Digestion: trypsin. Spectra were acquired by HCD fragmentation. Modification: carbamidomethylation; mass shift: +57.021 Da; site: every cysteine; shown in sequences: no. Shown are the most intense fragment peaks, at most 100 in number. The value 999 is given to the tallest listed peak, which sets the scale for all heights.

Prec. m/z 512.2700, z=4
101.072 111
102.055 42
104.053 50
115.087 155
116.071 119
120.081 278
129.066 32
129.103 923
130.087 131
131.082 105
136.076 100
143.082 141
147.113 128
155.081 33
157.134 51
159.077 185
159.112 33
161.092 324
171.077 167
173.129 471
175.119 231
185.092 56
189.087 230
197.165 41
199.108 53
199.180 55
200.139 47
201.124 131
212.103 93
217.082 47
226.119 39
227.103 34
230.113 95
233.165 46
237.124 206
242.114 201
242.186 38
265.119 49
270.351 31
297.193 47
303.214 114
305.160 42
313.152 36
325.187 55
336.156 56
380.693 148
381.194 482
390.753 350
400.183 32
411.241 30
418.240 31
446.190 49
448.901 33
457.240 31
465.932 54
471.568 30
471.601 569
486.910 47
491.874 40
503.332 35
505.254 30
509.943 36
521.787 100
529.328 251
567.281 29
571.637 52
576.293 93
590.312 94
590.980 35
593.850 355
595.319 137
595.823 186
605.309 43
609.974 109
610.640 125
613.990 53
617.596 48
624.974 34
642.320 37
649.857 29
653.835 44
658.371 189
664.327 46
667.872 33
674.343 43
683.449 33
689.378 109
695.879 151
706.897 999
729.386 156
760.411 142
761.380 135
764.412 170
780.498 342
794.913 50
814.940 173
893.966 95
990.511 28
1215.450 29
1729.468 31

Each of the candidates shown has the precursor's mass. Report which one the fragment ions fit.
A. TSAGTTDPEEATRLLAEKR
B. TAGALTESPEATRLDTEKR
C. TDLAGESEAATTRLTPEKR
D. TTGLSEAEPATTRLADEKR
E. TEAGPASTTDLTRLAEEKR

Best fit: A
For the b and y ions, the match counts are 12 for A, 3 for B, 4 for C, 4 for D and 3 for E.

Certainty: 99%
Fragment matches: 102.055 -> imm(E), 161.092 -> a2, 171.077 -> b2-H2O, 175.119 -> y1, 189.087 -> b2, 212.103 -> int(AGT-H2O), 230.113 -> int(AGT), 242.114 -> b3-H2O, 303.214 -> y2, 400.183 -> b5-H2O, 471.601 -> y12^3, 509.943 -> y13^3, 529.328 -> y9^2, 593.850 -> y10^2, 649.857 -> y11-NH3^2, 658.371 -> y11^2, 706.897 -> y12^2, 764.412 -> y13^2, 814.940 -> y14^2, 893.966 -> y16^2